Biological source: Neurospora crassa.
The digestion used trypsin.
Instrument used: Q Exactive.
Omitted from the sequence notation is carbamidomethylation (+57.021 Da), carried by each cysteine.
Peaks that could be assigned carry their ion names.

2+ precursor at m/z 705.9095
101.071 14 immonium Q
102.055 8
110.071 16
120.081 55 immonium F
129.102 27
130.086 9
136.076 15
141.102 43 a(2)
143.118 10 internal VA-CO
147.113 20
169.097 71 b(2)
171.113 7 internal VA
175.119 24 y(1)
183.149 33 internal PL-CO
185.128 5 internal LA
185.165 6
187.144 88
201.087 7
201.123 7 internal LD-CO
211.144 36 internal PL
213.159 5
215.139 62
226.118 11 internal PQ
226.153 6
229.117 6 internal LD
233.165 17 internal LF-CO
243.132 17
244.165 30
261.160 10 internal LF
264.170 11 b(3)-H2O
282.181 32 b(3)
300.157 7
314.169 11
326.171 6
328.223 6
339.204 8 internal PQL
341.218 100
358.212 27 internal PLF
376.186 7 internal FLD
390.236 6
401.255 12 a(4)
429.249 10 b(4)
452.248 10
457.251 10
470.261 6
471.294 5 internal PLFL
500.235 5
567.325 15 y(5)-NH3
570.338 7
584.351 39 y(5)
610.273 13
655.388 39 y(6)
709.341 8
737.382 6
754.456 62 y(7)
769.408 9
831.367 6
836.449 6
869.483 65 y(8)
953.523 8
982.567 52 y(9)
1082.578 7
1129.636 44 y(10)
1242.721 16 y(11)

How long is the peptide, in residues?
Number of residues: 13.

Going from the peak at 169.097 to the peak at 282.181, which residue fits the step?
Subtraction gives 113.084, which matches the residue mass of leucine or isoleucine (L/I) (113.084).

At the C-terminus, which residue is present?
Arginine, written R.

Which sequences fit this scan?
APLFLDVAPQLAR (prob. 99%)

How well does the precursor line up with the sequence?
We calculate m/z 705.9088, so the error is +1.0 ppm.

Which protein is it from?
Enolase-phosphatase E1 (utr4, Q7SBS7), residues 100 to 112.